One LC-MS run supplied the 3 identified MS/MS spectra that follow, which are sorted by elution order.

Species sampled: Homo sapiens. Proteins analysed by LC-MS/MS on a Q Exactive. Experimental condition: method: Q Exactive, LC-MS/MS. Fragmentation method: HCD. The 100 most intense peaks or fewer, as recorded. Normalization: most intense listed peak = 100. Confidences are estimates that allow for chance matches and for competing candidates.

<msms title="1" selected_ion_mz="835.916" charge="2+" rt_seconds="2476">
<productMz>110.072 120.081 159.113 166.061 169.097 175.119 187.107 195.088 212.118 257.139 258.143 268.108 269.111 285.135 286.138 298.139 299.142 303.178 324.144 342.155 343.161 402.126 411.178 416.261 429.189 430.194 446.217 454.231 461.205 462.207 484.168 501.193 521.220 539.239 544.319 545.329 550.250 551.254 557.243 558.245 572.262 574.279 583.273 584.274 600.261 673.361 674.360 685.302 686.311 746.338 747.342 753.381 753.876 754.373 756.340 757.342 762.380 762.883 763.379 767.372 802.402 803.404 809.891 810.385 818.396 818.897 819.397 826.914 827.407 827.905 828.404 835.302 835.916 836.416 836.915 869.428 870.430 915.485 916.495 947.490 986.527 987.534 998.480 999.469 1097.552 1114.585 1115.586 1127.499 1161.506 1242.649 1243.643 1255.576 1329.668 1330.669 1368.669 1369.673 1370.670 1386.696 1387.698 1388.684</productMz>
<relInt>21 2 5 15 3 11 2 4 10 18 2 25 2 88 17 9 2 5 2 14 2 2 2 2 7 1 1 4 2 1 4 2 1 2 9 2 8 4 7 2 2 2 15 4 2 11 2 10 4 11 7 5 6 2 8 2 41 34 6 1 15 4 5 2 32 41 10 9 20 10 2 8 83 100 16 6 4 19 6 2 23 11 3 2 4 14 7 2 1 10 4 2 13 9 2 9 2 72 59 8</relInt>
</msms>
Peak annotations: 175.12 (y1), 303.18 (y2), 416.26 (y3), 544.32 (y4), 673.36 (y5), 802.40 (y6), 915.49 (y7), 986.53 (y8), 1114.59 (y9), 1242.65 (y10), 1329.67 (y11), 1386.70 (y12), 762.38 (y13^2), 285.14 (b2), 342.16 (b3), 429.19 (b4), 557.24 (b5), 685.30 (b6), 756.34 (b7), 869.43 (b8), 998.48 (b9), 1127.50 (b10), 1255.58 (b11), 1368.67 (b12), 1097.55 (y9-17), 1369.67 (y12-17), 753.38 (y13-18^2), 753.88 (y13-17^2), 324.14 (b3-18), 411.18 (b4-18), 539.24 (b5-18), 257.14 (a2), 826.91 (precursor-18^2), 827.41 (precursor-17^2), 835.92 (precursor^2), 195.09 (internal HG), 110.07 (Imm-H), 120.08 (Imm-F), 258.14 (a2 13C), 286.14 (b2 13C), 343.16 (b3 13C), 430.19 (b4 13C), 558.25 (b5 13C), 674.36 (y5 13C), 686.31 (b6 13C), 754.37 (y13-17^2 13C), 757.34 (b7 13C), 762.88 (y13^2 13C), 763.38 (y13^2 13C2), 803.40 (y6 13C), 827.91 (precursor-17^2 13C), 828.40 (precursor-17^2 13C2), 836.42 (precursor^2 13C), 836.92 (precursor^2 13C2), 870.43 (b8 13C), 916.50 (y7 13C), 987.53 (y8 13C), 1115.59 (y9 13C), 1243.64 (y10 13C), 1330.67 (y11 13C), 1370.67 (y12-17 13C), 1387.70 (y12 13C)
Proposed peptide: FHGSQQALEEQLQR
Confidence: 0.99
Source protein: Probable D-lactate dehydrogenase, mitochondrial (LDHD, Q86WU2)
Neutral mass: 1669.817 Da
Residues whose order the peaks leave open: none

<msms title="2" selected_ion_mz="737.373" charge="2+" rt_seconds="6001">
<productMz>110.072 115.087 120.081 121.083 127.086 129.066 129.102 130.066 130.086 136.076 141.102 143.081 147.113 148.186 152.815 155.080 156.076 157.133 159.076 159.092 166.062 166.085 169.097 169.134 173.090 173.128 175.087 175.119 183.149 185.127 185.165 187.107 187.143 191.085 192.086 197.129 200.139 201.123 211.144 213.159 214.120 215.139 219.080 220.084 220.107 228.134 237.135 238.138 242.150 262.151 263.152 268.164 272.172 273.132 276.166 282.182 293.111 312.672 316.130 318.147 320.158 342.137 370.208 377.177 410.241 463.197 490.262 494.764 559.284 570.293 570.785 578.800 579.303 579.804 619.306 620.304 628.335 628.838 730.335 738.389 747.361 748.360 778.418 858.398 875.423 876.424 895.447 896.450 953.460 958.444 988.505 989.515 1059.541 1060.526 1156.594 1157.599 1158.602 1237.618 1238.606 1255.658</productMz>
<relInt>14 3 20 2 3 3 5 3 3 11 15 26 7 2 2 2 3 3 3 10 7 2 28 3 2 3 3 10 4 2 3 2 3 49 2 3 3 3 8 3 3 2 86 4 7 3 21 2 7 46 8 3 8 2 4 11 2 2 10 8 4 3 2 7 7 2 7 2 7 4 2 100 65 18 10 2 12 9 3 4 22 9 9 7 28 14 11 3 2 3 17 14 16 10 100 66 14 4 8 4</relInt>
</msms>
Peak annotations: 175.12 (y1), 262.15 (y2), 377.18 (y3), 490.26 (y4), 619.31 (y5), 747.36 (y6), 875.42 (y7), 988.51 (y8), 1059.54 (y9), 1156.59 (y10), 578.80 (y10^2), 1255.66 (y11), 628.34 (y11^2), 219.08 (b2), 318.15 (b3), 730.34 (y6-17), 858.40 (y7-17), 570.29 (y10-17^2), 191.09 (a2), 141.10 (internal PA-28), 157.13 (internal AL-28), 169.10 (internal PA), 169.13 (internal VP-28), 185.13 (internal AL), 197.13 (internal VP), 242.15 (internal LQ), 268.16 (internal VPA), 282.18 (internal PAL), 370.21 (internal LQQ), 410.24 (internal PALQ), 192.09 (a2 13C), 220.08 (b2 13C), 263.15 (y2 13C), 579.30 (y10^2 13C), 579.80 (y10^2 13C2), 628.84 (y11^2 13C), 748.36 (y6 13C), 876.42 (y7 13C), 989.52 (y8 13C), 1157.60 (y10 13C), 1158.60 (y10 13C2)
Proposed peptide: SMVPALQQELDSR
Confidence: 0.99
Source protein: Isochorismatase domain-containing protein 2 (ISOC2, Q96AB3)
Neutral mass: 1472.731 Da
Residues whose order the peaks leave open: S1-M2

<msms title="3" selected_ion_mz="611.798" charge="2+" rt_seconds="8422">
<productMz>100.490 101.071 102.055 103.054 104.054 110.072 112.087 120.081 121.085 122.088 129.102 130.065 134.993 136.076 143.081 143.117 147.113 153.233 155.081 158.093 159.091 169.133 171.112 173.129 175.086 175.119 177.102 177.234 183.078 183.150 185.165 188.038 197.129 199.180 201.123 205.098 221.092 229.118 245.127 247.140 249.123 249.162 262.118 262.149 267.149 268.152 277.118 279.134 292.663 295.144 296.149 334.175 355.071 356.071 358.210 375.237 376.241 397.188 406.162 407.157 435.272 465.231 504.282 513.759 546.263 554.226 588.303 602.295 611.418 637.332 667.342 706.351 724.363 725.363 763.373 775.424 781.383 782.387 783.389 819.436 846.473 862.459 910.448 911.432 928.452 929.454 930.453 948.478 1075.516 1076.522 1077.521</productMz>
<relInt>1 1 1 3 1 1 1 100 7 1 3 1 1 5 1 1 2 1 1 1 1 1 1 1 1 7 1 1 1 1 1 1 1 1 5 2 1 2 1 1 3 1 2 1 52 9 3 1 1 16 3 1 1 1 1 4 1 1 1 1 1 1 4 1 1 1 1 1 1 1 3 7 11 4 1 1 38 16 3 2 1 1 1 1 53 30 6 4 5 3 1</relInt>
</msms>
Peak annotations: 175.12 (y1), 262.15 (y2), 375.24 (y3), 504.28 (y4), 667.34 (y5), 334.18 (y5^2), 724.36 (y6), 781.38 (y7), 928.45 (y8), 1075.52 (y9), 295.14 (b2), 158.09 (y1-17), 245.13 (y2-17), 358.21 (y3-17), 706.35 (y6-18), 763.37 (y7-18), 910.45 (y8-18), 911.43 (y8-17), 267.15 (a2), 173.13 (internal LS-28), 177.10 (internal FG-28), 201.12 (internal LS), 205.10 (internal FG), 221.09 (internal GY), 262.12 (internal FGG), 407.16 (internal GGYE), 102.06 (Imm-E), 112.09 (Imm-R-17), 120.08 (Imm-F), 136.08 (Imm-Y), 121.09 (Imm-F 13C), 122.09 (Imm-F 13C2), 268.15 (a2 13C), 296.15 (b2 13C), 376.24 (y3 13C), 725.36 (y6 13C), 782.39 (y7 13C), 783.39 (y7 13C2), 929.45 (y8 13C), 930.45 (y8 13C2), 1076.52 (y9 13C), 1077.52 (y9 13C2)
Proposed peptide: FFFGGYELSR
Confidence: 0.99
Neutral mass: 1221.581 Da
Residues whose order the peaks leave open: none